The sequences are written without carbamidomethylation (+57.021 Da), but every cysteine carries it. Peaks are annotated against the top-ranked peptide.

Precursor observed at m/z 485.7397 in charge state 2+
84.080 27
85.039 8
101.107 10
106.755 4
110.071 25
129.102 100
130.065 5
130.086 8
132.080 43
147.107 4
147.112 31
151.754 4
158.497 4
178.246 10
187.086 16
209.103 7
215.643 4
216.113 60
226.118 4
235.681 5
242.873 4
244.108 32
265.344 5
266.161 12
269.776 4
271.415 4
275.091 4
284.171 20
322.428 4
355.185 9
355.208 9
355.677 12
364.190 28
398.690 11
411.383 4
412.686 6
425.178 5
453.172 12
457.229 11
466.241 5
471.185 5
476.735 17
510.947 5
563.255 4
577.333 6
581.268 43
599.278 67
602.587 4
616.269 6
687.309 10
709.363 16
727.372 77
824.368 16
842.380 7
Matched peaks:
147.112: y1
284.171: y2
355.208: y3
599.278: y5
727.372: y6
364.190: y6^2
457.229: y7^2
244.108: b2
616.269: b5
687.309: b6
824.368: b7
412.686: b7^2
129.102: y1-H2O
130.086: y1-NH3
266.161: y2-H2O
466.241: y4-H2O
581.268: y5-H2O
709.363: y6-H2O
355.185: y6-H2O^2
355.677: y6-NH3^2
216.113: a2
476.735: precursor-H2O^2
209.103: internal-AH
453.172: internal-DEAH
84.080: imm K-NH3
101.107: imm K
110.071: imm H
Peptide: GWKDEAHK
Probability correct: 0.99
Theoretical neutral mass: 969.4668 Da | Precursor error: -2.0 ppm | Matched intensity: 78% | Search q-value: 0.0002 | Measured neutral mass: 969.465 Da | Order not shown by the fragments: D4-E5

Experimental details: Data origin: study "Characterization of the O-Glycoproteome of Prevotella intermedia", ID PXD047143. In terms of species, the sample is from Prevotella intermedia ATCC 25611 = DSM 20706. Sample details: strain: ATCC 25611. Proteolysis was carried out with trypsin. Instrument | Orbitrap Fusion Lumos.